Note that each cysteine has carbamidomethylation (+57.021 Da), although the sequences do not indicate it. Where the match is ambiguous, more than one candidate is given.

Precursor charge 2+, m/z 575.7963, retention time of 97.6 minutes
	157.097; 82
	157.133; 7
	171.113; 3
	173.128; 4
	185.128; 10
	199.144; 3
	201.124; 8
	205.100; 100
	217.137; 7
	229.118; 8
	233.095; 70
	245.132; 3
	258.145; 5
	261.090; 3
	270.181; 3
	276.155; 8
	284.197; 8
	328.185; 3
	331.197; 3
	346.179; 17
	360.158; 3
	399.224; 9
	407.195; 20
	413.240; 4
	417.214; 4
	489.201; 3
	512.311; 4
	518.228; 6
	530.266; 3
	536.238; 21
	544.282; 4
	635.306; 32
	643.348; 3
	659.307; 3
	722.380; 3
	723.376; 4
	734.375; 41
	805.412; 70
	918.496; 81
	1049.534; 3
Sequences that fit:
1) TMLAVVEMEK (very strong, 99%)
Modified residues: none; Chemical formula: C49H87N11O16S2; Theoretical neutral mass: 1149.5774 Da; Precursor mass error: +0.6 ppm; Matched intensity: 83%; Bond coverage: 8 of 9; From protein: Phosphoenolpyruvate synthase (ppsA, O67899); Measured neutral mass: 1149.578 Da; Order not fixed by the main ion series: E9-K10
Assignments: 276.155 is y2, 407.195 is y3, 536.238 is y4, 635.306 is y5, 734.375 is y6, 805.412 is y7, 918.496 is y8, 1049.534 is y9, 233.095 is b2, 346.179 is b3, 417.214 is b4, 258.145 is y2-H2O, 518.228 is y4-H2O, 205.100 is a2, 157.133 is int(LA-CO), 171.113 is int(AV), 185.128 is int(LA), 199.144 is int(VV), 201.124 is int(VE-CO), 217.137 is int(ML-CO), 229.118 is int(VE), 245.132 is int(ML), 261.090 is int(EM), 270.181 is int(AVV), 284.197 is int(LAV), 328.185 is int(VVE), 360.158 is int(VEM), 399.224 is int(AVVE), 489.201 is int(VEME)

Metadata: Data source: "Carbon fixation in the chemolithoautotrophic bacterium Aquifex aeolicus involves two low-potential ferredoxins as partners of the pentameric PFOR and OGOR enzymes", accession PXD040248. Species of origin: Aquifex aeolicus. Sample details: strain: VF5; material: cells; medium: SME mineral medium with thiosulfate under H2/CO2; time: late exponential phase; extract: total protein extract (5% SDS), S-Trap digestion. Enzyme: trypsin. Instrument used: Q Exactive. Fragmentation used: HCD.